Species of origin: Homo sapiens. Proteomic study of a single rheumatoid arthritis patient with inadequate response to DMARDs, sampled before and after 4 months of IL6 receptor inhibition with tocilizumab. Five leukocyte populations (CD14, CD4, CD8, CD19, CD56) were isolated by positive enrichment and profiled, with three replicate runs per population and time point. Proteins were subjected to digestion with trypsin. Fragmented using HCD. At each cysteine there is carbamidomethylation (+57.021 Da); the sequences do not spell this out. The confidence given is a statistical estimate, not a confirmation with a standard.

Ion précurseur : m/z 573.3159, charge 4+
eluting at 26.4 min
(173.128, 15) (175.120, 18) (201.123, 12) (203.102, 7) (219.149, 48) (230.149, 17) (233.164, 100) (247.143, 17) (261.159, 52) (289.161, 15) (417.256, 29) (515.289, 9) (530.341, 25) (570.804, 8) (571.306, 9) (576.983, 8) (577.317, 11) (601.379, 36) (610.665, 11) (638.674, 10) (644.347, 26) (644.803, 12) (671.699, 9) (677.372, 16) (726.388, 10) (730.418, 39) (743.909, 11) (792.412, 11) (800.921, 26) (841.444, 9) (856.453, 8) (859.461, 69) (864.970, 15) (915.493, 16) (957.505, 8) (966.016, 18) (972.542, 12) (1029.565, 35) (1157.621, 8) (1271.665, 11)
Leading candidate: IFVTTKNSKNQGIEEALKNR (prob. 99%)
Modifications: none | Molecular formula: C99H168N30O32 | Theoretical neutral mass: 2289.2441 Da | Precursor error: -4.2 ppm | Intensity explained: 95% | Protein: Vinculin (VCL, P18206) | Location: 211-230 | Measured neutral mass: 2289.234 Da | Residues the ladder does not order: N7-K9
Fragment matches: 173.128: internal VT-CO | 175.120: y1 | 201.123: internal VT | 203.102: internal TT | 219.149: internal FV-CO | 230.149: internal TK | 233.164: a2 | 247.143: internal FV | 261.159: b2 | 289.161: y2 | 417.256: y3 | 515.289: y9(2+) | 530.341: y4 | 570.804: y10-NH3(2+) | 571.306: y10-NH3(2+)+i | 576.983: y15(3+) | 577.317: y15(3+)+i | 601.379: y5 | 610.665: y16(3+) | 644.347: y17(3+) | 677.372: y18(3+) | 726.388: y19(3+) | 730.418: y6 | 792.412: y14-NH3(2+) | 800.921: y14(2+) | 841.444: y7-H2O | 856.453: y15-NH3(2+) | 859.461: y7 | 864.970: y15(2+) | 915.493: y16(2+) | 957.505: y17-NH3(2+) | 966.016: y17(2+) | 972.542: y8 | 1029.565: y9 | 1157.621: y10 | 1271.665: y11